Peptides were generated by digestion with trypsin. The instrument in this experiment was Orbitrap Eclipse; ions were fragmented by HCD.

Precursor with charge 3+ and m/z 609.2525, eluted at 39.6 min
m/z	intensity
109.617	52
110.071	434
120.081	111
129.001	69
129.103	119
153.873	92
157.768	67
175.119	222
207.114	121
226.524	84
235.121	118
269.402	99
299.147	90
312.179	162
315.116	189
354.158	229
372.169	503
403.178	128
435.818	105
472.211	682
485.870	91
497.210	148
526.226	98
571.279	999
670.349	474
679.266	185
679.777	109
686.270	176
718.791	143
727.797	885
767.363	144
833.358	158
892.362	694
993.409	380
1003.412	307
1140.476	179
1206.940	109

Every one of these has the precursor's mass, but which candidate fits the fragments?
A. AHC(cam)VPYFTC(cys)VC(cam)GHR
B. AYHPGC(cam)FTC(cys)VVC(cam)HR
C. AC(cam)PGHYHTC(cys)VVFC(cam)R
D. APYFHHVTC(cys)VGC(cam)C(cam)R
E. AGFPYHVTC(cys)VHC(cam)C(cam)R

It's B: AYHPGC(cam)FTC(cys)VVC(cam)HR. Per candidate, the matched b and y ions number 3 for A, 13 for B, 4 for C, 1 for D and 1 for E.

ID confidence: 90%
Fragment assignments: 110.071 -> immonium H, 120.081 -> immonium F, 175.119 -> y_1, 207.114 -> a_2, 235.121 -> internal HP, 312.179 -> y_2, 315.116 -> internal PGC(cam), 354.158 -> b_3-18, 372.169 -> b_3, 472.211 -> y_3, 497.210 -> y_7^2, 571.279 -> y_4, 670.349 -> y_5, 679.266 -> y_10^2, 686.270 -> b_6, 718.791 -> y_11-18^2, 727.797 -> y_11^2, 892.362 -> y_6, 993.409 -> y_7, 1140.476 -> y_8